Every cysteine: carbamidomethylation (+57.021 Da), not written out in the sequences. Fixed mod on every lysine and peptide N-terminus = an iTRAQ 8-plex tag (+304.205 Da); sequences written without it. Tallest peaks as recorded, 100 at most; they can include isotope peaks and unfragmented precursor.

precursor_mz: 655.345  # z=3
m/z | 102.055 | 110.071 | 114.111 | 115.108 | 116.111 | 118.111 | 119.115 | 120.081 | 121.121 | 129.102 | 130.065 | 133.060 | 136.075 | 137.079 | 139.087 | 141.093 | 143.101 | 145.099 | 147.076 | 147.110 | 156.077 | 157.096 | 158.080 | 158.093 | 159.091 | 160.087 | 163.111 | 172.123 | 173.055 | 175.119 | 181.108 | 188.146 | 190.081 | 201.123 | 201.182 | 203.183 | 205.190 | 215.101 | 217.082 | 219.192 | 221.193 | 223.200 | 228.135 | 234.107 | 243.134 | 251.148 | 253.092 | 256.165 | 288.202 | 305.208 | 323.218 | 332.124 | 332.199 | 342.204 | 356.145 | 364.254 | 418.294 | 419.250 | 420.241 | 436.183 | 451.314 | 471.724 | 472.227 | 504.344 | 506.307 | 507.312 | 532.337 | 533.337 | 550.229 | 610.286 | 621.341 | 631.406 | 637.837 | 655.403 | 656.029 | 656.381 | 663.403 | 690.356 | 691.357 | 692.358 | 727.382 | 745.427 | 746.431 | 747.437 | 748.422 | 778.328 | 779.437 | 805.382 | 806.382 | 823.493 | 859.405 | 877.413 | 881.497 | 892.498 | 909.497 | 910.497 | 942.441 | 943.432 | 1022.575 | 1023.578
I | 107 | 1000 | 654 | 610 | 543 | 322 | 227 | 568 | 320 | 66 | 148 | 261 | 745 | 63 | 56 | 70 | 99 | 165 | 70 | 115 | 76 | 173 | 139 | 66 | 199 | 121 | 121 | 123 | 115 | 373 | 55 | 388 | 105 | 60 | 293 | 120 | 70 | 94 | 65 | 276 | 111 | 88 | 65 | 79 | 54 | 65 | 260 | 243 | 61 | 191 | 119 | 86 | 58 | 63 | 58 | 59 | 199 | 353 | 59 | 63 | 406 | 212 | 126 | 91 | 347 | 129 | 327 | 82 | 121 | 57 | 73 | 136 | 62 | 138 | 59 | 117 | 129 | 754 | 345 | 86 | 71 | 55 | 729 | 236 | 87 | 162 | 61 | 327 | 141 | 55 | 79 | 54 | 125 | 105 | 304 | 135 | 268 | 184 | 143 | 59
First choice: NLVDYIHDS(-h2o)DFLAR (75%); or NLVDYIHDSD(-h2o)FLAR (10%)
Fragment annotation for the first candidate:
110.07  imm. H
114.11  tag reporter
115.11  tag reporter
116.11  tag reporter
118.11  tag reporter
119.12  tag reporter
121.12  tag reporter
136.08  imm. Y
137.08  imm. Y iso1
158.09  y1-NH3
175.12  y1
215.10  int(VD)
251.15  int(IH)
253.09  int(HD)
332.12  int(S(-h2o)DF)
332.20  int(FLA)
419.25  b1
471.72  y8^2
472.23  y8^2 iso1
504.34  a2
506.31  y4
507.31  y4 iso1
532.34  b2
533.34  b2 iso1
631.41  b3
637.84  b8^2
690.36  y6
691.36  y6 iso1
692.36  y6 iso2
746.43  b4
747.44  b4 iso1
805.38  y7
806.38  y7 iso1
881.50  a5
909.50  b5
910.50  b5 iso1
942.44  y8
1022.58  b6
1023.58  b6 iso1

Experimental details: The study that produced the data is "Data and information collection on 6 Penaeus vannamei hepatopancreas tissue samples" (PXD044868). Sampled organism(s): Penaeus vannamei. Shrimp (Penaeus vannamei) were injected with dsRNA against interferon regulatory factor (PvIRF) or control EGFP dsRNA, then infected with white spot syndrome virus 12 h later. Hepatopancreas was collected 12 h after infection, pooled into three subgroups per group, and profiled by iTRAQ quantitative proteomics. Experimental condition: material: hepatopancreas; treatment: white spot syndrome virus infection; time: 12 h post infection. The peptides come from proteins digested with trypsin. The mass spectrometer was Q Exactive HF.